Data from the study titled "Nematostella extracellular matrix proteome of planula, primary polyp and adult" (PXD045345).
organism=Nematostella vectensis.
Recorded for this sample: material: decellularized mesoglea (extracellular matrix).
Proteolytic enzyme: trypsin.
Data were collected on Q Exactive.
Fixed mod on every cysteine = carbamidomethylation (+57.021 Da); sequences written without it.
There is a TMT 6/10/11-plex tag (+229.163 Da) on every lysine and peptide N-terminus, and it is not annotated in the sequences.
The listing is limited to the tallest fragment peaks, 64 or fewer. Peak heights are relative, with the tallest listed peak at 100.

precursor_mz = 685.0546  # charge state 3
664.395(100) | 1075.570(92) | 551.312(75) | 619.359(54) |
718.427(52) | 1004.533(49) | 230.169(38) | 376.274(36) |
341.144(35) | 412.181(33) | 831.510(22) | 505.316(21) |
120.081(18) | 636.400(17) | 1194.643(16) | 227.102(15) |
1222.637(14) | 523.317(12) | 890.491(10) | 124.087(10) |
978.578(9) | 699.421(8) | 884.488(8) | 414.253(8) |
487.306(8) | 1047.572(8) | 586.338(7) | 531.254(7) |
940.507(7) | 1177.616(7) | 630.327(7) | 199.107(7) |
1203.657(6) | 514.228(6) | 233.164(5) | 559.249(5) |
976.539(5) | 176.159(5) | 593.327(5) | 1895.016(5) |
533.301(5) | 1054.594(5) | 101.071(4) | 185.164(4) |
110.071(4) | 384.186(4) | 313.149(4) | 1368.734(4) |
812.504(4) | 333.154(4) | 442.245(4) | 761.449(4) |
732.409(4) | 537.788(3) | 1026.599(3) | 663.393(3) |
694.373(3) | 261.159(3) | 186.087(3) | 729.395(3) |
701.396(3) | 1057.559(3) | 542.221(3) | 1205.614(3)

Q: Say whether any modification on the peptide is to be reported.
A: Negative.

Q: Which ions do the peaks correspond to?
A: 664.395 -> b4, 1075.570 -> b8, 551.312 -> b3, 619.359 -> y3, 718.427 -> y4, 1004.533 -> b7, 230.169 -> cleaved tag, 376.274 -> y1, 341.144 -> int(PEN), 412.181 -> int(PENA), 831.510 -> y5, 505.316 -> y2, 120.081 -> Imm-F, 636.400 -> a4, 1194.643 -> a9, 227.102 -> int(PE), 1222.637 -> b9, 523.317 -> a3, 890.491 -> b6, 978.578 -> y6, 414.253 -> b2, 487.306 -> y2-18, 1047.572 -> a8, 199.107 -> int(PE-28), 233.164 -> int(FI-28), 559.249 -> int(PENAF), 976.539 -> a7, 533.301 -> b3-18, 110.071 -> Imm-H, 333.154 -> int(NAF), 761.449 -> b5, 261.159 -> int(FI), 186.087 -> int(NA), 701.396 -> y4-17, 1057.559 -> b8-18, 1205.614 -> b9-17

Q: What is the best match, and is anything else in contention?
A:
#1 PSHIPENAFIVNEK (confidence 99%)